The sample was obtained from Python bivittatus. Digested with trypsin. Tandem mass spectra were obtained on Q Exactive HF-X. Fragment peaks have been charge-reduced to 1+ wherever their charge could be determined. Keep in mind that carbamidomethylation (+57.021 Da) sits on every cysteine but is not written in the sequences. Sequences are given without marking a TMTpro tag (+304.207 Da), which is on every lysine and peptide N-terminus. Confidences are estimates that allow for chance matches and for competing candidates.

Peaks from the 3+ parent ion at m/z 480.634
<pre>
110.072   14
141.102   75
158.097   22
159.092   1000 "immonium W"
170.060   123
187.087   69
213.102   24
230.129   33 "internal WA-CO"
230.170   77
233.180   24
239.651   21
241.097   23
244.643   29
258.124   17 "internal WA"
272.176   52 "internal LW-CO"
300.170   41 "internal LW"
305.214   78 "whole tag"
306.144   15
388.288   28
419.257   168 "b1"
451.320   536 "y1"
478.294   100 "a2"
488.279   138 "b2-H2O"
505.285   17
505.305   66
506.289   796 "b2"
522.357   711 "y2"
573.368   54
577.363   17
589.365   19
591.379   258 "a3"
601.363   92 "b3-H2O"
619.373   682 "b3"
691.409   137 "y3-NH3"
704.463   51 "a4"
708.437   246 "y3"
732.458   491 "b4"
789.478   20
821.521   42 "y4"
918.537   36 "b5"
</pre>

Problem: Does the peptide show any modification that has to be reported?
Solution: None.

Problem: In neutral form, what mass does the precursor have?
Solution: 1438.880 Da, where the mass equals 3 times (m/z − 1.00728).

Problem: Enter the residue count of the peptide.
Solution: The peptide has 7 residues.

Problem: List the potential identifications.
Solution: {"NSILWAK": "99%"}